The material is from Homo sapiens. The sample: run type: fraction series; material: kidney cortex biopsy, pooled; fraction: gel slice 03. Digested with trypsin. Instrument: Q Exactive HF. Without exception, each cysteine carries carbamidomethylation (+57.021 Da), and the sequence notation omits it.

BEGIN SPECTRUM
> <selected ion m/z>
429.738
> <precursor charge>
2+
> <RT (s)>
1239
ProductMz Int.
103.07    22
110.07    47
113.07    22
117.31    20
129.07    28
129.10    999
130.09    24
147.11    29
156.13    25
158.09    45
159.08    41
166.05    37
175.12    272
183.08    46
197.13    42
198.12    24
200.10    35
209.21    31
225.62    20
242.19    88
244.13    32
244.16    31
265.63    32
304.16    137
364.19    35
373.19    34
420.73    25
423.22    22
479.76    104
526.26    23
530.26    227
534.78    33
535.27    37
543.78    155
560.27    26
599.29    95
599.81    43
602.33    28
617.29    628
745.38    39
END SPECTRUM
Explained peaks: {"y1+": 175.12, "y2+": 304.16, "y4+": 530.26, "y4++": 265.63, "y5+": 617.29, "y6+": 745.38, "y6++": 373.19, "b2+": 242.19, "y1-NH3+": 158.09, "y6-H2O++": 364.19, "prec-H2O++": 420.73}
Peptide: LKSPEER [95%]
Monoisotopic mass: 857.4607 Da
Organism: Homo sapiens
Observed mass: 857.461 Da
Order taken from the database: P4-E5